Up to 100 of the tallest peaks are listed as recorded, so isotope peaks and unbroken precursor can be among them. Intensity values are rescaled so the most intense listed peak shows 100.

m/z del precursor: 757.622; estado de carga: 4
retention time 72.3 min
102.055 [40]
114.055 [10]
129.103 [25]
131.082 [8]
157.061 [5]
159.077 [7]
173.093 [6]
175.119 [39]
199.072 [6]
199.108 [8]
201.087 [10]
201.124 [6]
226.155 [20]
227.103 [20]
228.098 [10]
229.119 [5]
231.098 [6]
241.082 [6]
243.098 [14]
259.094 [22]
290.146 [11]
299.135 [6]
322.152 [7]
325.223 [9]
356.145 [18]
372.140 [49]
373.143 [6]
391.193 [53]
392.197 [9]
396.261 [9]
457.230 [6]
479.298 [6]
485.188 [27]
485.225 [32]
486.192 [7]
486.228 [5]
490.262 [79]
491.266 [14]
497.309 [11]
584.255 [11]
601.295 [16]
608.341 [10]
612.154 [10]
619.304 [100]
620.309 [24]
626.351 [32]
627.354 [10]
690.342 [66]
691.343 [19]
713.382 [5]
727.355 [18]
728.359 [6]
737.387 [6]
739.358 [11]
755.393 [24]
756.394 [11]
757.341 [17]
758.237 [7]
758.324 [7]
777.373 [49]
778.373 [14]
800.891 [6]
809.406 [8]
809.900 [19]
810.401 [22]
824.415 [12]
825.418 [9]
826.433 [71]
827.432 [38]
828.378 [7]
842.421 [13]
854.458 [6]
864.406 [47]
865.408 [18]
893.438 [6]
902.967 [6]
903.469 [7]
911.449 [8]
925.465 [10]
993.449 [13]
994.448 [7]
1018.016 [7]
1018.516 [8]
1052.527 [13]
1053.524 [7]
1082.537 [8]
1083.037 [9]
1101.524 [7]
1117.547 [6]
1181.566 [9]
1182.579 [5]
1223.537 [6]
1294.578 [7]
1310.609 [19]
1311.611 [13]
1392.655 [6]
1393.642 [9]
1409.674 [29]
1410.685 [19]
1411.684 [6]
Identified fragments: 175.119 y_1 | 290.146 y_2 | 391.193 y_3 | 490.262 y_4 | 619.304 y_5 | 690.342 y_6 | 777.373 y_7 | 864.406 y_8 | 993.449 y_9 | 1223.537 y_11 | 1294.578 y_12 | 1393.642 y_13 | 809.900 y_15^2+ | 1181.566 b_10 | 1310.609 b_11 | 1409.674 b_12 | 902.967 b_16^2+ | 1018.016 b_18^2+ | 1082.537 b_19^2+ | 601.295 y_5-H2O | 800.891 y_15-H2O^2+ | 809.406 b_7-H2O | 810.401 b_7-NH3 | 1392.655 b_12-NH3 | 1117.547 b_20-NH3^2+ | 131.082 internal-SA-CO | 159.077 internal-SA | 173.093 internal-AT | 199.108 internal-PE-CO | 201.087 internal-AE | 201.124 internal-VT | 226.155 internal-PK | 227.103 internal-PE | 229.119 internal-EV | 231.098 internal-TE | 241.082 internal-EE-H2O | 259.094 internal-EE | 325.223 internal-VPK | 396.261 internal-PKVA | 497.309 internal-PKVAT | 626.351 internal-PKVATE | 102.055 imm E | 392.197 y_3 M+1 | 491.266 y_4 M+1 | 620.309 y_5 M+1 | 627.354 internal-PKVATE M+1 | 691.343 y_6 M+1 | 778.373 y_7 M+1 | 865.408 y_8 M+1 | 903.469 b_16^2+ M+1 | 994.448 y_9 M+1 | 1018.516 b_18^2+ M+1 | 1083.037 b_19^2+ M+1 | 1182.579 b_10 M+1 | 1311.611 b_11 M+1 | 1410.685 b_12 M+1 | 1411.684 b_12 M+2
Shortlist:
1. [Carbamyl]-AEEIKNVPEQEVPKVATEESSAEVTDR (0.45)
2. AEEIK[Carbamyl]NVPEQEVPKVATEESSAEVTDR (0.30)
The doubt is over which residue is modified.
Precursor neutral mass: 3026.459 Da

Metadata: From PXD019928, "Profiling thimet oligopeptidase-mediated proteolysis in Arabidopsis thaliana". The material is from Arabidopsis thaliana. Recorded for this sample: strain: Col-0; material: leaf (rosette); genotype: wild type; time: 6 weeks; extract: TCA/acetone extract, SCX peptide enrichment. Digestion: trypsin. The instrument in this experiment was Q Exactive HF-X.